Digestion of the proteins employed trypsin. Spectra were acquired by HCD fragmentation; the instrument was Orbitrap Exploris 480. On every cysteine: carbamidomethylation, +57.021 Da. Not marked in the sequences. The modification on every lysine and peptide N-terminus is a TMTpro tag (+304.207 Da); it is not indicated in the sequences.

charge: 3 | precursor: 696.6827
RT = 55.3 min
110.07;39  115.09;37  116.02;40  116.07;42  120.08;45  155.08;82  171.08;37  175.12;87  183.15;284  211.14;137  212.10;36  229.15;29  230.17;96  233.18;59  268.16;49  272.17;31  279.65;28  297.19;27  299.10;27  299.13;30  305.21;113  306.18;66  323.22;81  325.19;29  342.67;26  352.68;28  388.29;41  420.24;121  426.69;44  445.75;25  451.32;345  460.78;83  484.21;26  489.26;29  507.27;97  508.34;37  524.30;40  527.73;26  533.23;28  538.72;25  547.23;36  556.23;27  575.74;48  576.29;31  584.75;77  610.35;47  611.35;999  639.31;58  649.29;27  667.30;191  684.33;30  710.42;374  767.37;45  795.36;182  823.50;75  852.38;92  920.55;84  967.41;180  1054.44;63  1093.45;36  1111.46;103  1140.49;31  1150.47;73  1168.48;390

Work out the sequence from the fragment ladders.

Charge 3+ and m/z 696.6827 put the neutral mass of the precursor at 2087.026 Da.

y series, C-terminal end first, starting from the mass of water plus a proton (19.018):
y1 451.32: +432.30 = K(+304.21)
y2 611.35: +160.03 = C(+57.02)
y3 710.42: +99.07 = V
y4 823.50: +113.08 = L/I
y5 920.55: +97.05 = P
From the last y ion up to MH+: 1167.48 = unidentified residues

Reading from the N-terminal end, the b series starts at a proton (1.007):
b1 420.24: +419.23 = D with the terminal +304.21
b2 507.27: +87.03 = S
b3 667.30: +160.03 = C(+57.02)
b4 795.36: +128.06 = Q
b5 852.38: +57.02 = G
b6 967.41: +115.03 = D
b7 1054.44: +87.03 = S
b8 1111.46: +57.02 = G
b9 1168.48: +57.02 = G

The peptide that matches is DSCQGDSGGPLVCK, with a calculated mass of 2087.027 Da. Note that the steps do not separate L from I.

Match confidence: 0.99
Matched peaks: y(1) 451.32; y(2) 611.35; y(2)++ 306.18; y(3) 710.42; y(4) 823.50; y(5) 920.55; y(5)++ 460.78; b(1) 420.24; b(2) 507.27; b(3) 667.30; b(4) 795.36; b(5) 852.38; b(6) 967.41; b(7) 1054.44; b(8) 1111.46; b(9) 1168.48; b(2)-H2O 489.26; b(3)-H2O 649.29; b(8)-H2O 1093.45; b(9)-H2O 1150.47; a(3) 639.31; a(4) 767.37; a(9) 1140.49; GP internal 155.08; PL-CO internal 183.15; PL internal 211.14; GGP internal 212.10; GPL internal 268.16; SGGP internal 299.13; GGPL internal 325.19; cleaved tag 305.21